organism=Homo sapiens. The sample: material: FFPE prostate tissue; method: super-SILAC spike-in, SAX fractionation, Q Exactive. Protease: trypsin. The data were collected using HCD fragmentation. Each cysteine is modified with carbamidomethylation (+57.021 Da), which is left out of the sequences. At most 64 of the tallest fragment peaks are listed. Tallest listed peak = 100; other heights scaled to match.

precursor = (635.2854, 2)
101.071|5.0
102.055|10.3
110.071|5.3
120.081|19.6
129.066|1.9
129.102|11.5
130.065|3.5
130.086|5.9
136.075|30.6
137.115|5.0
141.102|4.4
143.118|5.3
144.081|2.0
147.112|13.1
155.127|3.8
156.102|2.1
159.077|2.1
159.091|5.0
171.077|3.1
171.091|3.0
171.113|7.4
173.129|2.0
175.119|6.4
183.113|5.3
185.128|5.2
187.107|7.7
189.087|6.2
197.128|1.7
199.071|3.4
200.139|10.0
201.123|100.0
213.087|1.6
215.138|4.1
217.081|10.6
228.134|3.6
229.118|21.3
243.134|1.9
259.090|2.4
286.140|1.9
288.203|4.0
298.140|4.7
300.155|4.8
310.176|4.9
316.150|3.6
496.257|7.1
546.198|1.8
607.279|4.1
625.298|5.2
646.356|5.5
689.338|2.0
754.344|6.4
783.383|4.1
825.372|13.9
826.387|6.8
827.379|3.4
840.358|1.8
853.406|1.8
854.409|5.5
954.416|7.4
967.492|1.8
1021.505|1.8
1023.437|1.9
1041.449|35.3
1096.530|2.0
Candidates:
1. N(deam)ISEAEEWYK	0.99
Modifications: deamidation on N1 | Theoretical neutral mass: 1268.5561 Da | Matched intensity: 64% | Cleavages seen: 8 of 9 | Protein: Desmin (DES, P17661) | Residues: 288-297 | Species: Homo sapiens | Precursor neutral mass: 1268.556 Da
Labelled peaks: immonium E at 102.055; y1-H2O at 129.102; y1-NH3 at 130.086; immonium Y at 136.075; y1 at 147.112; immonium W at 159.091; int. SE-CO at 189.087; int. SE-H2O at 199.071; a2 at 201.123; int. SE at 217.081; b2 at 229.118; int. EE at 259.090; b3-H2O at 298.140; y2 at 310.176; b3 at 316.150; y3 at 496.257; y4 at 625.298; y5 at 754.344; y6 at 825.372; y7 at 954.416; y8-H2O at 1023.437; y8 at 1041.449